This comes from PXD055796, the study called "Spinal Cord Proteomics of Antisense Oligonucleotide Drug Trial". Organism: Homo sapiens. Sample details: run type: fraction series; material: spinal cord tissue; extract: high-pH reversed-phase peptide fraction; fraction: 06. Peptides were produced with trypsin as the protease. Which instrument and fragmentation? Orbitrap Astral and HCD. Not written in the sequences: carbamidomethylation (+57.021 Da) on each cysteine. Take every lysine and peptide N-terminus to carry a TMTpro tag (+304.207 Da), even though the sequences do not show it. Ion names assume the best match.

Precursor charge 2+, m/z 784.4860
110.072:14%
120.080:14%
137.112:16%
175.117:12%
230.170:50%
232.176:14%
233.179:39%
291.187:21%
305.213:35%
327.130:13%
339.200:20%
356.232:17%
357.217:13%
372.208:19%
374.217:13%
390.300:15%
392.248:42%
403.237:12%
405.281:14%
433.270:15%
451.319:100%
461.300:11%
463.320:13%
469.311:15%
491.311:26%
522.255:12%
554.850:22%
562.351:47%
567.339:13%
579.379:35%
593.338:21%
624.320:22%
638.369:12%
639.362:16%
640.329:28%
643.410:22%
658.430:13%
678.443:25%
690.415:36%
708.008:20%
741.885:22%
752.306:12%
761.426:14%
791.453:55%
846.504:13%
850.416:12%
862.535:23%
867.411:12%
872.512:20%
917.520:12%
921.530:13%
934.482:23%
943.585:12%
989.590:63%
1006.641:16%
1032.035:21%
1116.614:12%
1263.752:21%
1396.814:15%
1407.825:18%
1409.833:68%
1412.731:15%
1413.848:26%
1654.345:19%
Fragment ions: 451.32 = y1 +K | 579.38 = y2 +Q | 678.44 = y3 +V | 1006.64 = y6 +QTV | 392.25 = b1 +S | 491.31 = b2 +V | 562.35 = b3 +A | 690.42 = b4 +Q | 791.45 = b5 +T | 989.59 = b7 +VV | 872.51 = b6-H2O | 463.32 = a2 | 305.21 = tag ion
Assignment: SVAQTVVQK
Match confidence: 99%
Molecular formula: C57[13C]14H124N14[15N]4O20 | Theoretical neutral mass: 1566.9590 Da | Intensity explained: 35% | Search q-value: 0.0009 | Protein: Plakophilin-2 (PKP2, Q99959) | Position in protein: 719-727 | Protein's organism: Homo sapiens